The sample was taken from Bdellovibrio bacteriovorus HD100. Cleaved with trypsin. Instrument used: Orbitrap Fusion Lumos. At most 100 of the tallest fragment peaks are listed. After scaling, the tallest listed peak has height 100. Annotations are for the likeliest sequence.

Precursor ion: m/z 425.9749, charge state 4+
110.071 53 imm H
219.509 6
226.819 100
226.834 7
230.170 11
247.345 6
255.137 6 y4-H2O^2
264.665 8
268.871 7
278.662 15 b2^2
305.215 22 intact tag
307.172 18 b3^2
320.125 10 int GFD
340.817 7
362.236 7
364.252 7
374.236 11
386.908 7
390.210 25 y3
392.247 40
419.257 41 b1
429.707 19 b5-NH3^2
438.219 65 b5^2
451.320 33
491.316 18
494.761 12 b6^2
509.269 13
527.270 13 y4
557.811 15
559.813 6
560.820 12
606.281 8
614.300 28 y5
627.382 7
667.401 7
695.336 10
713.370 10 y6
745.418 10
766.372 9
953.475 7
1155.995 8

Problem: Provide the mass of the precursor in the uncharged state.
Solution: 1699.870 Da = 4 × (m/z − 1.00728).

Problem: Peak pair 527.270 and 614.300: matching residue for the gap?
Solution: A difference of 87.030 is observed; it matches serine (S), residue mass 87.032.

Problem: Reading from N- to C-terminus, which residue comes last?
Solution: R, that is, arginine.

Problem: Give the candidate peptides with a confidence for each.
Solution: (+304.21)-NHGFDLVSHSQR (99%)

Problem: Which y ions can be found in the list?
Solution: y3, y4, y5 and y6.

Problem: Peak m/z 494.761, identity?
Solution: The ion observed at m/z 494.761 is b6^2. It represents the first 6 residues (NHGFDL), charge 2+.

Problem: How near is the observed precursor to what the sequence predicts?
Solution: That is an error of -0.6 ppm, since the calculated m/z is 425.9752.